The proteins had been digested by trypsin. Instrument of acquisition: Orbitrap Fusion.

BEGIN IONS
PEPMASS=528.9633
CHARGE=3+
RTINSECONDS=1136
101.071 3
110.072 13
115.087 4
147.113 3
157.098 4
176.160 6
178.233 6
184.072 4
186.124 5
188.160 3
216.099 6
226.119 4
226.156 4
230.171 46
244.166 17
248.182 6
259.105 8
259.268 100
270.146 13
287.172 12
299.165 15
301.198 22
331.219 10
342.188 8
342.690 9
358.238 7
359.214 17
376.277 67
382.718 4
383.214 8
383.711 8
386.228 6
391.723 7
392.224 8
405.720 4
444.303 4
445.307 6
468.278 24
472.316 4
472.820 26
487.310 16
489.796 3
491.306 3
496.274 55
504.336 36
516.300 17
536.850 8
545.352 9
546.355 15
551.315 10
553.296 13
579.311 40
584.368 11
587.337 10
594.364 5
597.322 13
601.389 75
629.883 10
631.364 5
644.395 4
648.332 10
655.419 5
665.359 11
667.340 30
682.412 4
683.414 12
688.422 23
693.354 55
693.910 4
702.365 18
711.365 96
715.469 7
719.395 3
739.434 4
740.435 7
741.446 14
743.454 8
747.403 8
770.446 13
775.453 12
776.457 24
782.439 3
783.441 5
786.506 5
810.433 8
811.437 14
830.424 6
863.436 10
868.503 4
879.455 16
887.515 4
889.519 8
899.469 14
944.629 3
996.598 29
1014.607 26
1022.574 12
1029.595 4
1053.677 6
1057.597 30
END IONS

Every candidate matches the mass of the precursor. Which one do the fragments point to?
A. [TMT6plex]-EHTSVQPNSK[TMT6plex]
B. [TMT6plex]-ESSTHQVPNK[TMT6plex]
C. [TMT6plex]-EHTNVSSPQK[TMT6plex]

Choose C, [TMT6plex]-EHTNVSSPQK[TMT6plex].

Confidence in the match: very high, 99%
Explained peaks:
ion	m/z
y1	376.277
y2	504.336
y3	601.389
y3^2	301.198
y4	688.422
y5	775.453
b1	359.214
b2	496.274
b3	597.322
b3^2	299.165
b4	711.365
b5	810.433
b5^2	405.720
y2-17	487.310
y3-17	584.368
b3-18	579.311
b4-18	693.354
b6-18	879.455
a1	331.219
a2	468.278
a5	782.439
int(TN)	216.099
int(PQ)	226.119
imm. Q	101.071
imm. H	110.072
tag ion	230.171